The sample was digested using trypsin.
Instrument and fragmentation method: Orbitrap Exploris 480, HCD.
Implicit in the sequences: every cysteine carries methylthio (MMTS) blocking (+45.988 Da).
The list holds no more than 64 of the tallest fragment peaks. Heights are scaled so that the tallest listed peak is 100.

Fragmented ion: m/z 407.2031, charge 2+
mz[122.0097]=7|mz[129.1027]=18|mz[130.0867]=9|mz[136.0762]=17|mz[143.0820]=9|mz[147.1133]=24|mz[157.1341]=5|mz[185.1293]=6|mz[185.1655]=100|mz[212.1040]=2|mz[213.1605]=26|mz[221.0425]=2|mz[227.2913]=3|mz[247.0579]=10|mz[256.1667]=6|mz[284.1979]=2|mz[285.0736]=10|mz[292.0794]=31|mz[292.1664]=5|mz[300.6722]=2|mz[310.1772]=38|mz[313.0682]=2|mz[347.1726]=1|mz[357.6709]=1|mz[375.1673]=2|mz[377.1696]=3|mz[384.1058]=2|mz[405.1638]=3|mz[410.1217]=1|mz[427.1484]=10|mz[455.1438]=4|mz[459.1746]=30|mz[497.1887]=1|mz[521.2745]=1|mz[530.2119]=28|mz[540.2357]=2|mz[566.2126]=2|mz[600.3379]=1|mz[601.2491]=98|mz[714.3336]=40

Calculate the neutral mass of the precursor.
Neutral mass: 812.392 Da; formula: (m/z − 1.00728) × 2.

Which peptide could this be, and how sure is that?
- VLAACYK, very strong

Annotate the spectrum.
y_1 = 147.1133, y_2 = 310.1772, y_3 = 459.1746, y_4 = 530.2119, y_5 = 601.2491, y_6 = 714.3336, y_6^2 = 357.6709, b_2 = 213.1605, b_3 = 284.1979, y_1-H2O = 129.1027, y_1-NH3 = 130.0867, y_2-H2O = 292.1664, a_2 = 185.1655, AA internal = 143.0820, LA-CO internal = 157.1341, LA internal = 185.1293, AC internal = 221.0425, LAA internal = 256.1667, CY-CO internal = 285.0736, AAC internal = 292.0794, CY internal = 313.0682, ACY internal = 384.1058, LAAC internal = 405.1638, AACY internal = 455.1438, immonium Y = 136.0762